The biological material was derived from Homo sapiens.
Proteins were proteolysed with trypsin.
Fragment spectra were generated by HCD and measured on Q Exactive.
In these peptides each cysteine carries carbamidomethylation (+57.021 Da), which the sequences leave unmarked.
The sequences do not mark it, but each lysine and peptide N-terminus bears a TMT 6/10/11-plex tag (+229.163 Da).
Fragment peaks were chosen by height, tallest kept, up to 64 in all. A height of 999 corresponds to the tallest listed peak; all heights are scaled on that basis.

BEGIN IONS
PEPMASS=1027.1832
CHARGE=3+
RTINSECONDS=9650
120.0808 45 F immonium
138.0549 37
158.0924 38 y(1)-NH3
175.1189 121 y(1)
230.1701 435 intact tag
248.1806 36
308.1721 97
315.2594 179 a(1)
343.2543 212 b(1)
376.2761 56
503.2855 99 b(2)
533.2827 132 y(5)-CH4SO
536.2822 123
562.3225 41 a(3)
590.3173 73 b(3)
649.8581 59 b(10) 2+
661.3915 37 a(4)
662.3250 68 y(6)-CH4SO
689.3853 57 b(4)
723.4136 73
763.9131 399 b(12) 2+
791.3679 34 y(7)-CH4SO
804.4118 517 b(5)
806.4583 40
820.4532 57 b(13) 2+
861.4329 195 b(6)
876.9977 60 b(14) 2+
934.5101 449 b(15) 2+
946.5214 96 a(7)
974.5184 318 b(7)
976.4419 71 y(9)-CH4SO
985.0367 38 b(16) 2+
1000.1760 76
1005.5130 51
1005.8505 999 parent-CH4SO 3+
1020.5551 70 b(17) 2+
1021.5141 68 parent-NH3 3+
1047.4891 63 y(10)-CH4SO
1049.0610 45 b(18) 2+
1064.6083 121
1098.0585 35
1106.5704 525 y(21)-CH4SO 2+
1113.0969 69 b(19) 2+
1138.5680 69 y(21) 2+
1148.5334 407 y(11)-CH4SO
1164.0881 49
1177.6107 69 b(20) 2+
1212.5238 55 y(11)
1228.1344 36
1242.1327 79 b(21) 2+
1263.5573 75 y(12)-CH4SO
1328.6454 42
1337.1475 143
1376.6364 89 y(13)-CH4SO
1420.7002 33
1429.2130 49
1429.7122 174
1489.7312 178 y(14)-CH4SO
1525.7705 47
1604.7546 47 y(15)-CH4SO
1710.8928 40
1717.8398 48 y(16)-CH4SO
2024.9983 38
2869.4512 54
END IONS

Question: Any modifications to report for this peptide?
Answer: Reportable modification: yes; oxidation on M25.

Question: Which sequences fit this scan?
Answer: ICSVDGIPARLDILDTAGQEEFGAM(ox)R - 0.99

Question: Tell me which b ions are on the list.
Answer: b1, b2, b3, b4, b5, b6, b7, b10, b12, b13, b14, b15, b16, b17, b18, b19, b20 and b21.

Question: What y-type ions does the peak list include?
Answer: y1, y11 and y21.

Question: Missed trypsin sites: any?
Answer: The chain stayed uncut after R10, which makes 1.